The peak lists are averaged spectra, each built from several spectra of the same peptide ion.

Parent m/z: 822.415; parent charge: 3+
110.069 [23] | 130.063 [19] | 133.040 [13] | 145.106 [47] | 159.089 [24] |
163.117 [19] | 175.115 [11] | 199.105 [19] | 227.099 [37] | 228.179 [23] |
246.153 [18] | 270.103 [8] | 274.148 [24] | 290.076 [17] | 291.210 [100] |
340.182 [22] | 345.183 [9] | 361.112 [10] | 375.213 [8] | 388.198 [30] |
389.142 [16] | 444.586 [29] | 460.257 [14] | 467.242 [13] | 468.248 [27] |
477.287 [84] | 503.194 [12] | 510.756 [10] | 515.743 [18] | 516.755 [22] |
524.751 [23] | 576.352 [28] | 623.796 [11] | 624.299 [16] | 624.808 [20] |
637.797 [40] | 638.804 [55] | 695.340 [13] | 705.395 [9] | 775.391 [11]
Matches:
#1 (itraq4)-E(pyro)AC(cam)K(itraq4)W(ox)SPELAAAC(cam)EVWK(itraq4) | 0.90
Modified residues: an iTRAQ 4-plex tag on the N-terminus, cyclisation to pyroglutamate on E1, carbamidomethylation on C3, an iTRAQ 4-plex tag on K4, oxidation on W5, carbamidomethylation on C13 and an iTRAQ 4-plex tag on K17 | Chemical formula: C102[13C]9H169N26[15N]3O30S2 | Theoretical neutral mass: 2464.2245 Da | Explained intensity: 47% | Cleavages seen: 6 of 16 | Protein: Ribulose bisphosphate carboxylase large chain (rbcL, O03042) | Order not shown by the fragments: E1-S6, P7-E8, L9-C13
Labelled peaks: 133.04 (Imm-C(cam)), 145.11 (tag ion), 159.09 (Imm-W), 291.21 (y1), 340.18 (int. PEL), 361.11 (int. AC(cam)E), 389.14 (int. C(cam)EV), 460.26 (y2-NH3), 477.29 (y2), 515.74 (b6-H2O^2), 524.75 (b6^2), 576.35 (y3), 637.80 (b8^2), 705.40 (y4)

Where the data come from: Sample species: Arabidopsis thaliana. The fragmentation method was HCD.